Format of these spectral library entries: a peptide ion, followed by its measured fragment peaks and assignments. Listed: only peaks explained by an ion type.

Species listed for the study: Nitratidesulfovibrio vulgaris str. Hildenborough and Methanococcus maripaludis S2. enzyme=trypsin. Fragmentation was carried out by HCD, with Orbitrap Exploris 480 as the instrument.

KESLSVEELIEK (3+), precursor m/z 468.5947
102.055[0.625] imm(E)
129.102[0.351] y1-H2O
130.087[0.147] y1-NH3
147.113[0.303] y1
159.114[0.120] internal SV-CO
187.109[0.045] internal SV
201.125[0.095] internal SL
215.141[0.116] internal EL-CO
229.119[0.088] internal VE
231.098[0.047] internal EE-CO
240.134[0.173] b2-H2O
241.084[0.071] internal EE-H2O
243.135[0.166] internal EL
258.146[0.544] b2
259.094[0.147] internal EE
264.148[0.065] b5-H2O++
276.156[0.599] y2
327.168[0.104] b3-H2O
338.207[0.039] internal ELI-H2O
345.178[0.211] b3
354.168[0.121] internal EEL-H2O
356.218[0.063] internal ELI
371.234[0.039] y3-H2O
372.178[0.200] internal EEL
389.240[0.455] y3
417.197[0.041] internal ESLS
440.253[0.055] b4-H2O
458.260[0.256] b4
485.260[0.068] internal EELI
502.325[0.448] y4
517.298[0.129] a5
527.283[0.611] b5-H2O
545.294[0.805] b5
613.358[0.165] y5-H2O
626.349[0.152] b6-H2O
631.366[0.621] y5
644.363[0.436] b6
742.401[0.368] y6-H2O
760.410[1.000] y6
773.410[0.122] b7
Est. probability: 99%

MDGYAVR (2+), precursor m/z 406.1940
104.053[0.594] imm(M)
112.087[0.015] imm(R-NH3)
136.076[0.102] imm(Y)
143.119[0.030] internal AV-CO
158.093[0.028] y1-NH3
171.115[0.019] internal AV
175.120[0.185] y1
193.099[0.024] internal GY-CO
219.081[0.135] a2
221.092[0.016] internal GY
247.076[0.129] b2
257.162[0.033] y2-NH3
274.189[0.042] y2
292.131[0.030] internal GYA
304.096[0.050] b3
328.200[0.035] y3-NH3
336.121[0.032] internal DGY
345.226[0.194] y3
391.201[0.010] internal GYAV
491.266[0.016] y4-NH3
508.290[0.084] y4
548.283[0.017] y5-NH3
565.311[0.861] y5
662.328[0.106] y6-H2O
680.339[1.000] y6
Est. probability: 99%

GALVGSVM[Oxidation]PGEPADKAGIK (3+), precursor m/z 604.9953
101.072[0.042] a2
102.055[0.034] imm(E)
104.053[0.138] imm(M)
129.066[0.041] b2
129.103[1.000] y1-H2O
130.088[0.030] y1-NH3
147.113[0.068] y1
226.120[0.083] internal VGS-H2O
242.151[0.228] b3
244.130[0.078] internal VGS
284.125[0.035] internal PGE
391.167[0.089] internal GSVM[Oxidation]
400.232[0.075] y8++
516.354[0.038] y5
541.798[0.096] y11++
583.319[0.052] y12-CH4SO++
615.316[0.128] y12++
704.878[0.074] y15-CH4SO++
708.377[0.028] y14++
713.349[0.080] b15++
727.873[0.025] y15-H2O++
728.373[0.027] y15-NH3++
736.877[0.180] y15++
786.415[0.084] y16++
799.466[0.245] y8
985.540[0.036] y10
1082.589[0.460] y11
1229.642[0.030] y12
Est. probability: 99%